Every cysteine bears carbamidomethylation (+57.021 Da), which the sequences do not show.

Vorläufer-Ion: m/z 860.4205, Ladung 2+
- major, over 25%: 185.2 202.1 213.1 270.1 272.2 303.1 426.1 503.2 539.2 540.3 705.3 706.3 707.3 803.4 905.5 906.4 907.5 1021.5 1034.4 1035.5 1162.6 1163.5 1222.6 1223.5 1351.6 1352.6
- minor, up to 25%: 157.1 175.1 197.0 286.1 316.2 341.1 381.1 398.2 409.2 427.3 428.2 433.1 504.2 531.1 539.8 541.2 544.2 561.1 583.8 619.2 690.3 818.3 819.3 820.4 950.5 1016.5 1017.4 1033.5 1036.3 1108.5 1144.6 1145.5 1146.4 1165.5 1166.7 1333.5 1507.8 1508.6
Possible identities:
- VLGVEGGSAFLECEPR 0.99
Modified residues: only the fixed ones
Chemical formula: C74H118N20O25S
Monoisotopic mass: 1718.8298 Da
Intensity explained: 35%
Bonds covered: 12 of 15
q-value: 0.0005
Interpreted peaks: 157.1 [y1-H2O]; 175.1 [y1]; 185.2 [a2]; 213.1 [b2]; 270.1 [b3]; 272.2 [y2]; 544.2 [y4-NH3]; 690.3 [y5]; 803.4 [y6]; 950.5 [y7]; 1021.5 [y8]; 1108.5 [y9]; 1165.5 [y10]; 1166.7 [y10 13C]; 1222.6 [y11]; 1223.5 [y11 13C]; 1351.6 [y12]; 1352.6 [y12 13C]; 1507.8 [y14]; 1508.6 [y14 13C]

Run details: The enzyme used for digestion was trypsin. Ions fragmented via HCD. Low-resolution MS/MS; allow 0.5 m/z on fragment masses.